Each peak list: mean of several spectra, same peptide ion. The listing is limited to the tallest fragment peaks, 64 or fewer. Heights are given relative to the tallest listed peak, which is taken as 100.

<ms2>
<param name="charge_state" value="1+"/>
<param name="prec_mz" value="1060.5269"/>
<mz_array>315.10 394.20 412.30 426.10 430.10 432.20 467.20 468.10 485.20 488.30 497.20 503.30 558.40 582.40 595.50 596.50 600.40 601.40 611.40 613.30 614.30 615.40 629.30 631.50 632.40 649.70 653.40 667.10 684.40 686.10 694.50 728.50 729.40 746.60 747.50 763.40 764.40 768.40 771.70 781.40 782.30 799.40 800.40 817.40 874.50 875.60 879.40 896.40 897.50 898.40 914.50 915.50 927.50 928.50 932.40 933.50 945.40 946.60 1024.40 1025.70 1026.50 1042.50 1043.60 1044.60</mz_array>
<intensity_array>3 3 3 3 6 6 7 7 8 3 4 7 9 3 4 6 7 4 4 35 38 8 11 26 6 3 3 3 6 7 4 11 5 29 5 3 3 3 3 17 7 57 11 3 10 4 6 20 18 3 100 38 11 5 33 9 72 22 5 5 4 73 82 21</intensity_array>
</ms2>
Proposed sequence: DAKDQAGIDK (near certain, 99%)
Mods: none; Calculated monoisotopic mass: 1059.5197 Da; Protein: Enolase (eno, P0A6P9); Protein's organism: Escherichia coli; Residues the ladder does not order: G7-I8
Peaks accounted for: 631.50 y6, 746.60 y7, 874.50 y8, 945.40 y9, 558.40 b5, 629.30 b6, 799.40 b8, 914.50 b9, 485.20 y5-H2O, 613.30 y6-H2O, 614.30 y6-NH3, 728.50 y7-H2O, 927.50 y9-H2O, 781.40 b8-H2O, 896.40 b9-H2O, 1042.50 precursor-H2O, 1043.60 precursor-NH3, 615.40 y6-NH3 M+1, 632.40 y6 M+1, 729.40 y7-H2O M+1, 747.50 y7 M+1, 782.30 b8-H2O M+1, 800.40 b8 M+1, 875.60 y8 M+1, 915.50 b9 M+1, 928.50 y9-H2O M+1, 946.60 y9 M+1

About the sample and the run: Material from Escherichia coli was analysed. Spectra were acquired by CID fragmentation. MS2 resolution: low (0.5 m/z tolerance).